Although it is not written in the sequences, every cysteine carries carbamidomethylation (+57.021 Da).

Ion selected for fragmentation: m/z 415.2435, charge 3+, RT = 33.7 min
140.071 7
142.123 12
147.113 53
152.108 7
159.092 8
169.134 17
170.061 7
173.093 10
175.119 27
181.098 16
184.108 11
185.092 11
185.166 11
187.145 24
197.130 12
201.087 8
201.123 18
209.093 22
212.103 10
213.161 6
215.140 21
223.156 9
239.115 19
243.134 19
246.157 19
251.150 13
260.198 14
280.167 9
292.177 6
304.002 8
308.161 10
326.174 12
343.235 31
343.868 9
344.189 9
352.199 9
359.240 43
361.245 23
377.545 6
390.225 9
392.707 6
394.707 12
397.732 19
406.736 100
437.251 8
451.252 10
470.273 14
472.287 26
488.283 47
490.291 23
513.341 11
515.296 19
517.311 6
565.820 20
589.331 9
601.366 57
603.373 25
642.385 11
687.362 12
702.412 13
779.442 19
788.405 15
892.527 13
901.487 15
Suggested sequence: LTHLHEGLPVK (secure)
Modified residues: none
Monoisotopic mass: 1242.7085 Da
Intensity explained: 28%
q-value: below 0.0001
Species: Bos taurus
Measured neutral mass: 1242.709 Da
Stretches of unproven order: P9-V10
What each peak is: 147.113 y1 | 187.145 a2 | 197.130 b2-H2O | 215.140 b2 | 343.235 y3 | 343.868 y9^3+ | 352.199 b3 | 390.225 y7^2+ | 394.707 b7^2+ | 451.252 b8^2+ | 513.341 y5 | 515.296 y9^2+ | 565.820 y10^2+ | 642.385 y6 | 779.442 y7 | 788.405 b7 | 892.527 y8 | 901.487 b8

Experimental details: Biological source: Bos taurus. Conditions of this sample: material: testes parenchyma. Proteins were cut into peptides with trypsin. Mass spectrometer Q Exactive, fragmentation HCD.